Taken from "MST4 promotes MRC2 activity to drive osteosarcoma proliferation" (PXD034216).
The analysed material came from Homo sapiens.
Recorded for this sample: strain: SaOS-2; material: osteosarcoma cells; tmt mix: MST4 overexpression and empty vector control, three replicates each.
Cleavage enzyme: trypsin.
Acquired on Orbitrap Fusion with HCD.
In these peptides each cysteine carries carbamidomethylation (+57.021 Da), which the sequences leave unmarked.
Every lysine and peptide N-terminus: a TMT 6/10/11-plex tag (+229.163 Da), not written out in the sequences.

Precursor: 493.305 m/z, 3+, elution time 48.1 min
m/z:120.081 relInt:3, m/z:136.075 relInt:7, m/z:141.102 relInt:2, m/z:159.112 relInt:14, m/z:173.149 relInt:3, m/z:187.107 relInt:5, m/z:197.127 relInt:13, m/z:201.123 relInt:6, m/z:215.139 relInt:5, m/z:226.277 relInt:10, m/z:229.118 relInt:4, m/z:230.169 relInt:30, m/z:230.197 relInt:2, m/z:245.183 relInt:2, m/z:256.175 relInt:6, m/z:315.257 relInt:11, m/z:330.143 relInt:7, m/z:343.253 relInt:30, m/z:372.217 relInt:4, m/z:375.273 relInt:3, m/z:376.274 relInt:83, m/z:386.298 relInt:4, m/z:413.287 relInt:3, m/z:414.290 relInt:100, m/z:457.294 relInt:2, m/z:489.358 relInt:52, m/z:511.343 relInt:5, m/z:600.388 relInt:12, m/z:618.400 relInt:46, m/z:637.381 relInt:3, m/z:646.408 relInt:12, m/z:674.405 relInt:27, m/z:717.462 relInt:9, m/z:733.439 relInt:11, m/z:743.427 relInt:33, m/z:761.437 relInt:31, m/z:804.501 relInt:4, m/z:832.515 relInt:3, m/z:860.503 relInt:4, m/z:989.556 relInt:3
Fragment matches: 136.075 imm. Y, 159.112 int. SV-CO, 187.107 int. SV, 201.123 int. VE-CO, 229.118 int. VE, 230.169 whole tag, 245.183 y(2)²⁺, 315.257 a(1), 343.253 b(1), 376.274 y(1), 386.298 a(2), 414.290 b(2), 489.358 y(2), 511.343 b(3), 600.388 y(3)-H2O, 618.400 y(3), 646.408 a(4), 674.405 b(4), 717.462 y(4), 733.439 a(5), 743.427 b(5)-H2O, 761.437 b(5), 804.501 y(5), 832.515 a(6), 860.503 b(6), 989.556 b(7)
Ranking: {"IAPYSVEIK": 0.99}
Chemical formula: C64[13C]8H118N12[15N]2O18; Calculated mass: 1476.8958 Da; Explained intensity: 89%; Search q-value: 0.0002; Protein's organism: Homo sapiens; Order not fixed by the main ion series: none